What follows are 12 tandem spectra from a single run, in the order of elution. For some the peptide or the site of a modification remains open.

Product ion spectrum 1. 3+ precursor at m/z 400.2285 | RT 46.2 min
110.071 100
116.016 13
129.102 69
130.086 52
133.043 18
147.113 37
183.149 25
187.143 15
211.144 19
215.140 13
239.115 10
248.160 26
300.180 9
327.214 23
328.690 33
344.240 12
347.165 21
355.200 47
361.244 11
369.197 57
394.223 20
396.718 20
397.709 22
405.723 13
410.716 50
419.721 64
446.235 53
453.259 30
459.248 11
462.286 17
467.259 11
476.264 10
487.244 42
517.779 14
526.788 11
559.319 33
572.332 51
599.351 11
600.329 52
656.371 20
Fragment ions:
147.11: y1 +K
248.16: y2 +T
361.24: y3 +L
599.35: y5 +HT
300.18: y5²⁺
327.21: b3 +RGI
487.24: b4 +C[Carbamidomethyl]
600.33: b5 +I
369.20: b6²⁺ +H
419.72: b7²⁺ +T
476.26: b8²⁺ +L
526.79: b9²⁺ +T
129.10: y1-H2O
130.09: y1-NH3
410.72: b7-H2O²⁺
467.26: b8-H2O²⁺
517.78: b9-H2O²⁺
459.25: a4
572.33: a5
394.22: prec-H2O³⁺
187.14: int TL-CO
215.14: int TL
239.12: int HT
110.07: immonium H
133.04: immonium C(cam)
Ranked matches:
  RGIC[Carbamidomethyl]IHTLTK: very high
Mods: carbamidomethylation on C4
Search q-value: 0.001

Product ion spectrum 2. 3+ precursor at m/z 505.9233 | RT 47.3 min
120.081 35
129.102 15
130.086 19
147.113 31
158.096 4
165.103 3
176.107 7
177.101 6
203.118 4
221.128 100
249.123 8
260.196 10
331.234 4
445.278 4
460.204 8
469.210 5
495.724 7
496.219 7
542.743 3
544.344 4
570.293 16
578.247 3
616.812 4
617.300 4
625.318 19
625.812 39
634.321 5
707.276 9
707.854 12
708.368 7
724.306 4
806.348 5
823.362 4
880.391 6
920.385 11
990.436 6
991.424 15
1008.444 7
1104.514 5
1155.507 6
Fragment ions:
147.11: y1 +K
260.20: y2 +I
331.23: y3 +A
445.28: y4 +N
544.34: y5 +V
570.29: y10²⁺
634.32: y11²⁺ +Q
707.85: y12²⁺ +F
249.12: b2 +TF
129.10: y1-H2O
130.09: y1-NH3
625.32: y11-H2O²⁺
625.81: y11-NH3²⁺
221.13: a2
120.08: immonium F
Ranked matches:
  TFQGH[Carbamidomethyl]TNEVNAIK: low
  TFQGHTNE[Carbamidomethyl]VNAIK: very low
These differ only in where the modification sits.

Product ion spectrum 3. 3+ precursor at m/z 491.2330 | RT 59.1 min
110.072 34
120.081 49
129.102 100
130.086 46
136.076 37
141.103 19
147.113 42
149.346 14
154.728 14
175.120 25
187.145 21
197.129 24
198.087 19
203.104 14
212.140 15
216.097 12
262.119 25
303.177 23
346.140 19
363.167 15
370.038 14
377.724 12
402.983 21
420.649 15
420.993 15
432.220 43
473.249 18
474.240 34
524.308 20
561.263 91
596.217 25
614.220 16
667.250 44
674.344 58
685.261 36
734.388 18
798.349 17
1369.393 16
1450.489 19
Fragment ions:
175.12: y1 +R
303.18: y2 +Q
432.22: y3 +E
561.26: y4 +E
674.34: y5 +L
473.25: y8²⁺ +SAL
614.22: b5
685.26: b6 +A
798.35: b7 +L
596.22: b5-H2O
667.25: b6-H2O
110.07: immonium H
Ranked matches:
  [Acetyl]-AM[Oxidation]HESALLEEQR: moderate

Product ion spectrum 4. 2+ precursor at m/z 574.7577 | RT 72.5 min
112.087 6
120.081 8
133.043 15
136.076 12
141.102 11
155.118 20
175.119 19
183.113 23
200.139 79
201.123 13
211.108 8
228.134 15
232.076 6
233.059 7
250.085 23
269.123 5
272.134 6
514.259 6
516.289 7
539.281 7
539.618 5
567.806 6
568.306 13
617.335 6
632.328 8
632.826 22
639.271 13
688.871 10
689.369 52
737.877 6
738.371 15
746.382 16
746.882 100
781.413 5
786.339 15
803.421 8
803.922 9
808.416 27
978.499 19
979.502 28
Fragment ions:
250.09: y2 +C[Carbamidomethyl]A
639.27: b6
786.34: b7 +F
232.08: y2-H2O
120.08: immonium F
133.04: immonium C(cam)
Ranked matches:
  GHESEVFIC[Carbamidomethyl]A: moderate

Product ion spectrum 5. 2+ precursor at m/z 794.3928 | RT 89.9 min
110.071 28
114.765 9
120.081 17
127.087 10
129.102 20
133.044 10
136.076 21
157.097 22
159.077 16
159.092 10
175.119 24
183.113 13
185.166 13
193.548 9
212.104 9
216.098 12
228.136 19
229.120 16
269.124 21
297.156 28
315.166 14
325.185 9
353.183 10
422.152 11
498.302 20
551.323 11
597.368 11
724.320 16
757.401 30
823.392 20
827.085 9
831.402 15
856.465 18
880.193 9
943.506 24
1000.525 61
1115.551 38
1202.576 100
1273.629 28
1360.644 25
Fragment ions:
175.12: y1 +R
498.30: y4 +LD[Dehydrated]L
597.37: y5 +V
757.40: y6 +C[Carbamidomethyl]
856.47: y7 +V
943.51: y8 +S
1000.53: y9 +G
1115.55: y10 +D
1202.58: y11 +S
1273.63: y12 +A
1360.64: y13 +S
157.10: b2 +VG
228.14: b3 +A
315.17: b4 +S
297.16: b4-H2O
129.10: a2
159.08: int AS
216.10: int GAS
133.04: immonium C(cam)
Ranked matches:
  VGASASDGSVC[Carbamidomethyl]VLD[Dehydrated]LR: high
Mods: carbamidomethylation on C11 and dehydration on D14
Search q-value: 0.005

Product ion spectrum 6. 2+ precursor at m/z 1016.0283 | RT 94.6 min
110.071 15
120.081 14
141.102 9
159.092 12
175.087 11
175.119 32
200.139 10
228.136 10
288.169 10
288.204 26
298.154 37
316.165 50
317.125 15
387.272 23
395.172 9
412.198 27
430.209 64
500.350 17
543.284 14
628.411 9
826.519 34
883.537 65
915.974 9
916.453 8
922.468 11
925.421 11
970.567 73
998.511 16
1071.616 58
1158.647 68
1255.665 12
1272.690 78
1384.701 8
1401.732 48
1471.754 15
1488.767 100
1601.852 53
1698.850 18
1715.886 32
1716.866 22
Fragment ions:
175.12: y1 +R
288.20: y2 +L
387.27: y3 +V
500.35: y4 +L
628.41: y5 +Q
826.52: y7 +PT
883.54: y8 +G
970.57: y9 +S
1071.62: y10 +T
1158.65: y11 +S
1272.69: y12 +N
1401.73: y13 +E
1488.77: y14 +S
1601.85: y15 +L
1715.89: y16 +N
316.17: b2 +IW[Oxidation]
430.21: b3 +N
1255.67: y12-NH3
1384.70: y13-NH3
1471.75: y14-NH3
1698.85: y16-NH3
298.15: b2-H2O
412.20: b3-H2O
288.17: a2
200.14: int NL-CO
228.14: int NL
317.13: int W[Oxidation]N
159.09: immonium W
Ranked matches:
  IW[Oxidation]NLSENSTSGPTQLVLR: moderate

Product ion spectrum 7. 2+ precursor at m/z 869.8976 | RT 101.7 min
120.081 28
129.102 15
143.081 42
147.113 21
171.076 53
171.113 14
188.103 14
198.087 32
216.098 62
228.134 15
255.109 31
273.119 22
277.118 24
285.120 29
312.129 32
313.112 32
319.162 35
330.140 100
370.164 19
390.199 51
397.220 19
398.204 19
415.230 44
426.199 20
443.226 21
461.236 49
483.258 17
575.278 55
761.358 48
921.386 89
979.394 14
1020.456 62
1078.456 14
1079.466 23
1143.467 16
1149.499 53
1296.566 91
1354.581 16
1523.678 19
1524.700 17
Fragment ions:
147.11: y1 +K
319.16: y3 +GD
390.20: y4 +A
461.24: y5 +A
575.28: y6 +N
761.36: y7 +W
921.39: y8 +C[Carbamidomethyl]
1020.46: y9 +V
1149.50: y10 +E
1296.57: y11 +F
216.10: b2 +[Carbamidomethyl]-GT
273.12: b3 +G
330.14: b4 +G
443.23: b5 +I
129.10: y1-H2O
198.09: b2-H2O
255.11: b3-H2O
312.13: b4-H2O
188.10: a2
415.23: a5
143.08: int AA
171.11: int GI
228.13: int GGI
277.12: int FE
120.08: immonium F
Ranked matches:
  [Carbamidomethyl]-GTGGIFEVC[Carbamidomethyl]WNAAGDK: low

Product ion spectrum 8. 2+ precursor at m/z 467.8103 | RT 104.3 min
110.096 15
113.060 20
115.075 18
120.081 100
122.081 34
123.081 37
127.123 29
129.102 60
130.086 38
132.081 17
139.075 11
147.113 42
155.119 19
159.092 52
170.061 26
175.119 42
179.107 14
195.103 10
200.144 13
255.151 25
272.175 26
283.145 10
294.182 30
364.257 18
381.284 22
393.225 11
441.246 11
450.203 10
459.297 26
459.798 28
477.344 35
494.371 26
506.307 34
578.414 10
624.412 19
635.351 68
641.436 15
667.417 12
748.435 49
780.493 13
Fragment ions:
147.11: y1 +K
294.18: y2 +F
441.25: y3 +F
667.42: y5 +IL
780.49: y6 +L
155.12: b1 +[Delta:H(2)C(2)]-K
381.28: b3 +LI
494.37: b4 +L
641.44: b5 +F
129.10: y1-H2O
130.09: y1-NH3
364.26: b3-NH3
477.34: b4-NH3
624.41: b5-NH3
127.12: a1
459.30: prec-NH3²⁺
120.08: immonium F
459.80: prec-NH3²⁺ M+1
Ranked matches:
  [Delta:H(2)C(2)]-KLILFFK: high
Mods: an acetaldehyde adduct on the N-terminus
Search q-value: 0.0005

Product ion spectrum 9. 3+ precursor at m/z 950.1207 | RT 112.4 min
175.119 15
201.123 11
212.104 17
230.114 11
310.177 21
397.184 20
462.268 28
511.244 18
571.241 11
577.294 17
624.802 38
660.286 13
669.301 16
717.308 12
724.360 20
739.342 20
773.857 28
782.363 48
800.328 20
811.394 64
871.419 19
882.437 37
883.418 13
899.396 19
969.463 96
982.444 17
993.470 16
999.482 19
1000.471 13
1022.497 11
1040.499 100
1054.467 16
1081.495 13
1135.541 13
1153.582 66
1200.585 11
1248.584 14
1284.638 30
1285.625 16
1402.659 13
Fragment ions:
175.12: y1 +R
462.27: y4 +STV
577.29: y5 +D
724.36: y6 +F
811.39: y7 +S
882.44: y8 +A
969.46: y9 +S
1040.50: y10 +A
1153.58: y11 +L
1284.64: y12 +M
669.30: b6
1022.50: y10-H2O
201.12: int TV
212.10: int NP
230.11: int ASA
397.18: int NPNA
Ranked matches:
  [Carbamyl]-WSPTGPGTNNPNANLMLASASFDSTVR: very low

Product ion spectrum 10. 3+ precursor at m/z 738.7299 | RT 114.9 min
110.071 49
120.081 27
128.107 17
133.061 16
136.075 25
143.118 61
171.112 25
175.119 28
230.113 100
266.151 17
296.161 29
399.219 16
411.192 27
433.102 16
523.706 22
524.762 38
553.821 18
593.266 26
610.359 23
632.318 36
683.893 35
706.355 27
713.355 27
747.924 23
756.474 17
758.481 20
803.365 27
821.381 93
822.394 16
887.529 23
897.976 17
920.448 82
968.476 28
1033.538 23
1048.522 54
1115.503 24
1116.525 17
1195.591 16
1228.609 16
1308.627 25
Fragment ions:
758.48: y7
887.53: y8 +E
1115.50: b10
1228.61: b11 +L
Ranked matches:
  [Delta:H(2)C(2)]-KLGGTIDDC[Carbamidomethyl]ELVEGLVLTQK: very low

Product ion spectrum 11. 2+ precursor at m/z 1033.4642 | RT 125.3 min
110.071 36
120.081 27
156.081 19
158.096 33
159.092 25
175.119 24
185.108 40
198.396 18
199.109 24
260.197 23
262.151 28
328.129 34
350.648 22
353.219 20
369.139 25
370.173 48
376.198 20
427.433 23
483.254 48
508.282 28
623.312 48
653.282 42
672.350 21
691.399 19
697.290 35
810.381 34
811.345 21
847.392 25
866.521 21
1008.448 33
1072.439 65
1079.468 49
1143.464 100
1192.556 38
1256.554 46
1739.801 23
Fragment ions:
260.20: y2 +LK
508.28: y4 +M[Oxidation]T
623.31: y5 +D
1072.44: y9
1143.46: y10 +A
1256.55: y11 +L
328.13: b2 +[Delta:H(2)C(2)]-WD
697.29: b6
810.38: b7 +L
1079.47: y10-CH4SO
1192.56: y11-CH4SO
185.11: a1
199.11: int PT
370.17: int PTGN
159.09: immonium W
Ranked matches:
  [Delta:H(2)C(2)]-WDPTGNLLASC[Carbamidomethyl]SDDM[Oxidation]TLK: low

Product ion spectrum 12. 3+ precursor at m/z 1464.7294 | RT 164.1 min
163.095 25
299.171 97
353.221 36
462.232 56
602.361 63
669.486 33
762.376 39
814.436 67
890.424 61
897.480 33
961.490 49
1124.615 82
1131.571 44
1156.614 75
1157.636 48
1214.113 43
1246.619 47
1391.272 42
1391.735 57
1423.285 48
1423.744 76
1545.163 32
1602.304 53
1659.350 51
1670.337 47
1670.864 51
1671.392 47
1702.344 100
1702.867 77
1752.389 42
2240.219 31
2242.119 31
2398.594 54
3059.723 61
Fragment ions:
602.36: y5
814.44: y7 +PD
961.49: y8 +M[Oxidation]
1131.57: y10 +AV
1246.62: y11 +D
1156.61: y21²⁺
1214.11: y22²⁺ +D
1602.30: y29²⁺
1702.34: y31²⁺ +SI
299.17: b3 +GLQ
462.23: b4 +Y
890.42: b8
897.48: y8-CH4SO
1124.62: y21-CH4SO²⁺
Ranked matches:
  GLQYVEAEVSINEDGTLFDGRPIESLSLIDAVM[Oxidation]PDVVQTR: low

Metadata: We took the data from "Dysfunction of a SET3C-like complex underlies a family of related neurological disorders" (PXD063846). In terms of species, the sample is from Mus musculus. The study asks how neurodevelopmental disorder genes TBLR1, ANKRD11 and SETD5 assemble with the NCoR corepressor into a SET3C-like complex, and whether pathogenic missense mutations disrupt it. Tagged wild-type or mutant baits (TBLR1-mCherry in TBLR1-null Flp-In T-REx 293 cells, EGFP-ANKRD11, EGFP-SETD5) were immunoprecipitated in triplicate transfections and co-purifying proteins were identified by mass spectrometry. Immunoprecipitation of tagged baits from transfected human 293 cells; in-gel or FASP trypsin digestion; nanoLC on 50 cm EASY-Spray C18 column, 190 min gradient; Orbitrap Fusion Lumos DDA or Orbitrap Exploris 480 DIA; MaxQuant. Conditions of this sample: strain: Flp-In T-REx 293; material: cells; genotype: TBLR1 knockout; treatment: bait: wild-type TBLR1-mCherry. Proteolysis was carried out with trypsin. The method of fragmentation was HCD.